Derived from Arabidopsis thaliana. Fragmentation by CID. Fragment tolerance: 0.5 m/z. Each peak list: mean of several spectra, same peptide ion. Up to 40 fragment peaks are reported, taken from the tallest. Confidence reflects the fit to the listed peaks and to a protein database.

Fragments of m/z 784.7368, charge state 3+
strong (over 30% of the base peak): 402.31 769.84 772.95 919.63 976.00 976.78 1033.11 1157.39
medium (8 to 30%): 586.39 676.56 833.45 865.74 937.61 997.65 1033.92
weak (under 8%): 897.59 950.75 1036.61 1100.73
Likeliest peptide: (itraq8)-SLASFPQGC(cam)YYSTALGGLR, tentative
Peak assignments: 402.31: y4, 586.39: y6, 833.45: b12 2+, 919.63: b14 2+, 937.61: y9, 976.00: b15 2+, 1033.11: b17 2+, 1100.73: y10